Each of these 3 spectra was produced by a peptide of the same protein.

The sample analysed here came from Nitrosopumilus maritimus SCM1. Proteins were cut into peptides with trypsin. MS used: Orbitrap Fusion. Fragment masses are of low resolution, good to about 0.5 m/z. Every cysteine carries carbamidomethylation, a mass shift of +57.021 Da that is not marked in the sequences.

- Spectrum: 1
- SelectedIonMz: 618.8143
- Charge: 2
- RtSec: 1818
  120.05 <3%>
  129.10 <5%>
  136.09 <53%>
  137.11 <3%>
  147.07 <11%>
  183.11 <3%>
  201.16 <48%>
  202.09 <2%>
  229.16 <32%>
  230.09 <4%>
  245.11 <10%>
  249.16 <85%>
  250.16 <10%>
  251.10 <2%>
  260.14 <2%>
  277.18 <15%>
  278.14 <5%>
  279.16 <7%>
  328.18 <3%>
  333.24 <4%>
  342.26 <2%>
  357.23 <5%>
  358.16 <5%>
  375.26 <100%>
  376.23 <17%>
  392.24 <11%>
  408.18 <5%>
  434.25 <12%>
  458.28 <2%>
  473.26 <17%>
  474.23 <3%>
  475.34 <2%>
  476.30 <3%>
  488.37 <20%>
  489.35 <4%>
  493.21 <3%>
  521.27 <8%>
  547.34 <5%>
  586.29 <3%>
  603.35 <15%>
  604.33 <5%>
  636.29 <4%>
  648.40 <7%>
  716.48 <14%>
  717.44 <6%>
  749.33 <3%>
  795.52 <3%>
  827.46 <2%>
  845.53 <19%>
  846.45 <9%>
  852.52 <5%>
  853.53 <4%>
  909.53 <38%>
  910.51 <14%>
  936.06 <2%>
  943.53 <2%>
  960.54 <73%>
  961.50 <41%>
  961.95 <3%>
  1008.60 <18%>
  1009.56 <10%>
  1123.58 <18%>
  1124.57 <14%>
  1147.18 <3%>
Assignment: LYDEIDIPMK
Match probability: 99%
Marked peaks:
- 375.26: y3
- 249.16: a2
- 960.54: y8
- 136.09: immonium Y
- 961.50: y8 iso1
- 488.37: y4
- 845.53: y7
- 1123.58: y9
- 376.23: y3 iso1
- 277.18: b2
- 603.35: y5
- 716.48: y6
- 1124.57: y9 iso1
- 392.24: b3
- 147.07: y1
- 846.45: y7 iso1
- 521.27: b4
- 717.44: y6 iso1
- 604.33: y5 iso1
- 358.16: y3-NH3
- 357.23: y3-H2O
- 129.10: y1-H2O
- 489.35: y4 iso1
- 586.29: y5-NH3
- 493.21: a4
- 749.33: b6
- 827.46: y7-H2O
- 943.53: y8-NH3

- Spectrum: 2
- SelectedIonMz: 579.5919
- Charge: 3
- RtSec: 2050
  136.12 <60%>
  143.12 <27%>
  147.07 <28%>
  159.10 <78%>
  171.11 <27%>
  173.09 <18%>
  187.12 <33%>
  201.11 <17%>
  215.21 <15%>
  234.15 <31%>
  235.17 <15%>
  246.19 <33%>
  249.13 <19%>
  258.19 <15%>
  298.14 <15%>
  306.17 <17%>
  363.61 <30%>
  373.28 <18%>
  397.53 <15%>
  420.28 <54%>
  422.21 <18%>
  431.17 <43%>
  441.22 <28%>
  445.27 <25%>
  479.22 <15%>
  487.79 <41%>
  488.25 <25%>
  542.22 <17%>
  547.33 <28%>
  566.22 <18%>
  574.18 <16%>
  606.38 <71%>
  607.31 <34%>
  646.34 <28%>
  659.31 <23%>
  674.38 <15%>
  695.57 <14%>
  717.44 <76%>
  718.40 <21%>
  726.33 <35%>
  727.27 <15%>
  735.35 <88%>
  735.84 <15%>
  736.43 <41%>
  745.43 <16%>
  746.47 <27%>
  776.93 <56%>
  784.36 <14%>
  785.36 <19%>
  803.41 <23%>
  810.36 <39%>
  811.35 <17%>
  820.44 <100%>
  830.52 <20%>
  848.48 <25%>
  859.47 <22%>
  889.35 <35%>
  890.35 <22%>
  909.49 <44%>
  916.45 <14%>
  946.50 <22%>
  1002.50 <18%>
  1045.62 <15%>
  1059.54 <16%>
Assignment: DDKHDDYLEWWSK
Match probability: 99%
Marked peaks:
- 735.35: y5
- 159.10: immonium W
- 606.38: y4
- 136.12: immonium Y
- 420.28: y3
- 889.35: b7
- 726.33: b6
- 607.31: y4 iso1
- 234.15: y2
- 363.61: b6^2+
- 147.07: y1
- 848.48: y6
- 445.27: b7^2+
- 659.31: b10^2+
- 890.35: b7 iso1
- 566.22: b9^2+
- 1002.50: b8
- 306.17: b5^2+
- 727.27: b6 iso1
- 479.22: b4-NH3

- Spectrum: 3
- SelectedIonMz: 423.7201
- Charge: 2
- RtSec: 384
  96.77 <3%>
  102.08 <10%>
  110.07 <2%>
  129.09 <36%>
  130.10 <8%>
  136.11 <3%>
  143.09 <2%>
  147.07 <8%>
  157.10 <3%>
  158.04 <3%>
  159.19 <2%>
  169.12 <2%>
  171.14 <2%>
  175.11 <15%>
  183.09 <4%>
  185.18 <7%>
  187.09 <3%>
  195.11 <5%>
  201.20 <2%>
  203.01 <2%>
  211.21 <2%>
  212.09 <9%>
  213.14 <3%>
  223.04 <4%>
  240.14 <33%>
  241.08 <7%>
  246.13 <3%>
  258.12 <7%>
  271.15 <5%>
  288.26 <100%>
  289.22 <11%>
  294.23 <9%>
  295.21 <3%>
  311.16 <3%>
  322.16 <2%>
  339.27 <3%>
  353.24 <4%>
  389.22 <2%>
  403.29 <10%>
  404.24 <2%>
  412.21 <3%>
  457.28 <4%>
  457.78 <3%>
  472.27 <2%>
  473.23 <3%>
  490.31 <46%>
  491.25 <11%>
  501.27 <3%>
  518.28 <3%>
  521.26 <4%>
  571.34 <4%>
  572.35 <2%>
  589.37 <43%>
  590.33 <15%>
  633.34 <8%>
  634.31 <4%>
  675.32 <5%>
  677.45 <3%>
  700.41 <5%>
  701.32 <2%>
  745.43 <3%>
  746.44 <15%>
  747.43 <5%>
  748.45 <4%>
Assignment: EQVSDIR
Match probability: 99%
Marked peaks:
- 288.26: y2
- 490.31: y4
- 589.37: y5
- 240.14: b2-H2O
- 590.33: y5 iso1
- 175.11: y1
- 491.25: y4 iso1
- 102.08: a1
- 403.29: y3
- 258.12: b2
- 700.41: y6-NH3
- 571.34: y5-H2O
- 157.10: y1-H2O
- 473.23: y4-NH3
- 339.27: b3-H2O
- 472.27: y4-H2O
- 404.24: y3 iso1
- 701.32: y6-NH3 iso1

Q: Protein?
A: Uncharacterized protein (Nmar_0046, A9A537).

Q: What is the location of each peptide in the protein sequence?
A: LYDEIDIPMK (36-45), EQVSDIR (66-72), DDKHDDYLEWWSK (83-95).

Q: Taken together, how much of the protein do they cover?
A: Covered: 30 of 103 residues = 29%.